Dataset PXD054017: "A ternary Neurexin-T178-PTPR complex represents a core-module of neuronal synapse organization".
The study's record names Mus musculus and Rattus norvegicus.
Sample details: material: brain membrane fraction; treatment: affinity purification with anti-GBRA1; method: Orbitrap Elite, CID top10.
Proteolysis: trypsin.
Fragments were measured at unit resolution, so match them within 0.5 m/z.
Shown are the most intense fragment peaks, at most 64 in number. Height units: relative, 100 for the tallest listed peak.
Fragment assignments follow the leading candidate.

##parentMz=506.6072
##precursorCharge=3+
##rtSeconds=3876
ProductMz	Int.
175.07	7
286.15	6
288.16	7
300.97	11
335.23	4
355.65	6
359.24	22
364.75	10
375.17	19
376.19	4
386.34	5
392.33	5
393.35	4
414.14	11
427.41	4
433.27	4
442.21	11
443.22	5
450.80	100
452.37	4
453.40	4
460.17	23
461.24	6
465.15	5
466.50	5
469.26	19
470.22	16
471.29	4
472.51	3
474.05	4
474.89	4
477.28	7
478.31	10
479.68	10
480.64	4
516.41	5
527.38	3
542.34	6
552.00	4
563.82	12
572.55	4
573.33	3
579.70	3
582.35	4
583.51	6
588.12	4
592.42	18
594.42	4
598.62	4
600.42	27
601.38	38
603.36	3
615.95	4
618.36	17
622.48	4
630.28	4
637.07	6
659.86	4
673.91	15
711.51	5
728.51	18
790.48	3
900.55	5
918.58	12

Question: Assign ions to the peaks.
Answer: 175.07: y1+, 288.16: y2+, 359.24: y3+, 600.42: y5+, 728.51: y6+, 364.75: y6++, 900.55: y7+, 450.80: y7++, 563.82: y9++, 592.42: y10++, 673.91: y11++, 335.23: b3+, 392.33: b4+, 618.36: b6+, 790.48: b7+, 918.58: b8+, 460.17: b8++, 469.26: y4-H2O+, 375.17: b4-NH3+, 601.38: b6-NH3+, 300.97: y5++ or b6-H2O++, 376.19: b4-NH3+ iso1

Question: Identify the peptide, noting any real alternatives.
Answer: GNYGLLD(+57.02)QIQALR, 90%

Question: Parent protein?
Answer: Neuroligin-2 (Nlgn2, Q69ZK9, Mus musculus), residues 231 to 243; it is shared, with other genes numbering 6.

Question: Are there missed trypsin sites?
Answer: No site was missed.